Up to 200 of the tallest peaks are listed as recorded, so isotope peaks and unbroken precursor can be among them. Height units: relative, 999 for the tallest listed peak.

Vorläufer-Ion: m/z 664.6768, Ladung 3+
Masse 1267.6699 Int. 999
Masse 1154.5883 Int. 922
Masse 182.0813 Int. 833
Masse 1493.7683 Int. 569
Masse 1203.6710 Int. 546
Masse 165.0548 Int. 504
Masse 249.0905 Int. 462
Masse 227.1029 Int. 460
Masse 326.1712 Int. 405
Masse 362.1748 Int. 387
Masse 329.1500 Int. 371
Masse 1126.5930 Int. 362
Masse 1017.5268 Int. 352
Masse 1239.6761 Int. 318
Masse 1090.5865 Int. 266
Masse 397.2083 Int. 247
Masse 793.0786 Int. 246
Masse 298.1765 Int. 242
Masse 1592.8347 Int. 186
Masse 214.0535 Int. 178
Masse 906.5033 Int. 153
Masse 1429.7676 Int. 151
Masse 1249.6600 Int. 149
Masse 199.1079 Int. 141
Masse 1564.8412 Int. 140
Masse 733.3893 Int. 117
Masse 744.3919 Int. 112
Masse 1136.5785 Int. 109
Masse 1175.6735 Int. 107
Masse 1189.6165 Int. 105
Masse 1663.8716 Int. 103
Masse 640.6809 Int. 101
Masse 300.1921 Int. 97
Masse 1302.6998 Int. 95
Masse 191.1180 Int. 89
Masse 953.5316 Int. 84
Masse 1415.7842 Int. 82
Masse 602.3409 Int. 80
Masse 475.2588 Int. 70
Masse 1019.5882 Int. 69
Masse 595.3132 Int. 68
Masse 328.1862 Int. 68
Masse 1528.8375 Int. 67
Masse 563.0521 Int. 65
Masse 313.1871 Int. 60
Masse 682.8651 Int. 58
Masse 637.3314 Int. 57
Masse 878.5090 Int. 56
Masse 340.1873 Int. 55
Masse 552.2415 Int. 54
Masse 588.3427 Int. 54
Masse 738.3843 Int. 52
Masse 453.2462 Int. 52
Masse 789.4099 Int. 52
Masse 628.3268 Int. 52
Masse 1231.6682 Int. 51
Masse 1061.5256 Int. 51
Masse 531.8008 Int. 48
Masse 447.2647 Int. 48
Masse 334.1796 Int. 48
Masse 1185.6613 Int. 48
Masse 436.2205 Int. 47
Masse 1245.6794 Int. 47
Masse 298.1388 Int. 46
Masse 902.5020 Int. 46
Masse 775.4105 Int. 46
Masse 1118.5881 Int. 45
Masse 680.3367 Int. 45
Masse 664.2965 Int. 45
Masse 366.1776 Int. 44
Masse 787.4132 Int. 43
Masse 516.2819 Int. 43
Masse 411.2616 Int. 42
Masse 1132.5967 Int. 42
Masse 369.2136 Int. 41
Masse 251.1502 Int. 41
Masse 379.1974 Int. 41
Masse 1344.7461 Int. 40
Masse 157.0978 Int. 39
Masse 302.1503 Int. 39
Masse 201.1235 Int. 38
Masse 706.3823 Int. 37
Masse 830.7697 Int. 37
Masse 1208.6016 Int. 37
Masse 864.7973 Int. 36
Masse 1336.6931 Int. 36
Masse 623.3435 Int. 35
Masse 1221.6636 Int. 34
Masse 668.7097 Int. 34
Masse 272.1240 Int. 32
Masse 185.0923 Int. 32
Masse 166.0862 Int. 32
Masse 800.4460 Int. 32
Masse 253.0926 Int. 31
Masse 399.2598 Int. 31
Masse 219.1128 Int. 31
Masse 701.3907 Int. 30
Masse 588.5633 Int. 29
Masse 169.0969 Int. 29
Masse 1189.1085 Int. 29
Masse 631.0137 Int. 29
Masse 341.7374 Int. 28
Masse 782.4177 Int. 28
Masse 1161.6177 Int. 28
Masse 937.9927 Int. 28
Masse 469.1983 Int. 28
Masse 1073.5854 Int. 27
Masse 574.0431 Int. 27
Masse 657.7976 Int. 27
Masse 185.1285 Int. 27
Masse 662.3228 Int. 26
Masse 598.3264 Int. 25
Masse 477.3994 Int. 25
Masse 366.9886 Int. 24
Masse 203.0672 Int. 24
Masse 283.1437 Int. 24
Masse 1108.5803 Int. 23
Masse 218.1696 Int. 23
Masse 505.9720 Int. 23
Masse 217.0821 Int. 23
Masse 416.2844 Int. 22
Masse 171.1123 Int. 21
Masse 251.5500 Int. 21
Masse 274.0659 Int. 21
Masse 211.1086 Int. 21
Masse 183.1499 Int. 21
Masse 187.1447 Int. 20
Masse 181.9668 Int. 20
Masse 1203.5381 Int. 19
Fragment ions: y1 (182.0813) | y2 (329.1500) | b2 (249.0905) | b3 (362.1748) | b4 (475.2588) | b8 (902.5020) | b9 (1017.5268) | b10 (1154.5883) | b11 (1267.6699) | b12^2+ (682.8651) | b13 (1493.7683) | b14 (1592.8347) | b15 (1663.8716) | b2-64 (185.0923) | b3-64 (298.1765) | b4-64 (411.2616) | b9-64 (953.5316) | b10-64 (1090.5865) | b10-18 (1136.5785) | b11-64 (1203.6710) | b11-18 (1249.6600) | b13-64 (1429.7676) | b13-18^2+ (738.3843) | b14-64 (1528.8375) | a3 (334.1796) | a4 (447.2647) | a10 (1126.5930) | a11 (1239.6761) | a14 (1564.8412) | internal VA (171.1123) | internal AF-28 (191.1180) | internal PE-28 (199.1079) | internal AF (219.1128) | internal PE (227.1029) | internal HL (251.1502) | internal DH (253.0926) | internal PEV (326.1712) | internal LPE (340.1873) | internal LDH (366.1776) | internal PEVA (397.2083)
Peptide candidates:
  TM[Oxidation]ILKGELDHLPEVAFY (prob. 0.99)
Formula: C92H142N20O27S
Precursor mass error: +0.6 ppm
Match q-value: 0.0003
Protein match: ATP synthase subunit beta, mitochondrial (atp-2, P46561)
Position in protein: 501-517
Precursor neutral mass: 1991.009 Da
Stretches of unproven order: T1-M2, K5-L8

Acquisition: The material is from Caenorhabditis elegans. Sample details: strain: syp-4::ha(ie29); gfp::cosa-1(meIs8); genotype: HA-tagged SYP-4, GFP-tagged COSA-1; material: meiotic nuclei from germline; time: young adult (48 hours after L1); medium: peptone-enriched nematode growth medium with E. coli OP50; treatment: bait: anti-HA antibody (SYP-4::HA); extract: anti-HA immunoprecipitation, in-gel digestion. Cleavage enzyme: chymotrypsin.